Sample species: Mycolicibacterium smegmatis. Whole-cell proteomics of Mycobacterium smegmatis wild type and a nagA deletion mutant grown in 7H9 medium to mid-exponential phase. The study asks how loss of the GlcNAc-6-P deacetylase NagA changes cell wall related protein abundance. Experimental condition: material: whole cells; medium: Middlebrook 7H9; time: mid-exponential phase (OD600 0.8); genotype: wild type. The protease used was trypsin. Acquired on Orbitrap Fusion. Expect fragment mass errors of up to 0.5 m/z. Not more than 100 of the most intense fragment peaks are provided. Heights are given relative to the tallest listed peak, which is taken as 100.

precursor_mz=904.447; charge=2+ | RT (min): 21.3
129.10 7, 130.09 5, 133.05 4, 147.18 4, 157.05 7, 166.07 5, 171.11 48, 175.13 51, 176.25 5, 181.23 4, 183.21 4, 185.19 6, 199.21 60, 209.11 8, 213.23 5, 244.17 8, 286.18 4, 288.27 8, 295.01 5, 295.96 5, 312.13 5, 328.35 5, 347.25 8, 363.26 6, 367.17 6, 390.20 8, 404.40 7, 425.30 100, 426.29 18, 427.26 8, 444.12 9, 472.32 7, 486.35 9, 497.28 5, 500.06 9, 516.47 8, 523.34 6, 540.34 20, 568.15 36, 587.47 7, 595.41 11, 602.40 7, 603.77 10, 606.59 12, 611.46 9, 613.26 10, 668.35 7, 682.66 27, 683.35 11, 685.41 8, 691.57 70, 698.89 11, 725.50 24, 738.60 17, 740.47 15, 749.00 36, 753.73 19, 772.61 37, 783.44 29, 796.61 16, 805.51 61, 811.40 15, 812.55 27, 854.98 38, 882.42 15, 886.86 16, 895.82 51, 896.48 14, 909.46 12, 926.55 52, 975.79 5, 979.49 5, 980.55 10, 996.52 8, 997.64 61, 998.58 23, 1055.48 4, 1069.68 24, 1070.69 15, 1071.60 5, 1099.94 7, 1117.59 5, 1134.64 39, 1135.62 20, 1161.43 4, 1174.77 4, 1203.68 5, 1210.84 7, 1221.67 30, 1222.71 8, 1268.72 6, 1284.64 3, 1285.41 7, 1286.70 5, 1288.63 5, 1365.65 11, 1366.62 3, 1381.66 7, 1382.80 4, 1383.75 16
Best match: VVIDC(+57.02)SHANSGKDHIR
How sure: 0.99
Mods: carbamidomethylation on C5; Chemical formula: C74H122N26O25S; Intensity explained: 68%; Backbone bonds with an ion: 15 of 15; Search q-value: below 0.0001; Protein match: Phospho-2-dehydro-3-deoxyheptonate aldolase (MSMEI_2729, I7G0N8); Residues: 270-285; Protein's organism: Mycolicibacterium smegmatis; Observed mass: 1806.879 Da; Order taken from the database: none
Ions assigned: 175.13: y(1)+ | 288.27: y(2)+ | 425.30: y(3)+ | 540.34: y(4)+ | 668.35: y(5)+ | 725.50: y(6)+ | 812.55: y(7)+ | 926.55: y(8)+ | 997.64: y(9)+ | 1134.64: y(10)+ | 568.15: y(10)++ | 1221.67: y(11)+ | 611.46: y(11)++ | 1381.66: y(12)+ | 691.57: y(12)++ | 749.00: y(13)++ | 805.51: y(14)++ | 854.98: y(15)++ | 199.21: b(2)+ | 587.47: b(5)+ | 811.40: b(7)+ | 882.42: b(8)+ | 996.52: b(9)+ | 1268.72: b(12)+ | 1383.75: b(13)+ | 523.34: y(4)-NH3+ | 909.46: y(8)-NH3+ | 980.55: y(9)-NH3+ | 1117.59: y(10)-NH3+ | 1203.68: y(11)-H2O+ | 796.61: y(14)-H2O++ | 181.23: b(2)-H2O+ | 1365.65: b(13)-H2O+ | 171.11: a(2)+ | 783.44: a(7)+ | 895.82: parent-H2O++ | 426.29: y(3)+ 13C | 998.58: y(9)+ 13C | 1135.62: y(10)+ 13C | 1222.71: y(11)+ 13C | 1382.80: y(12)+ 13C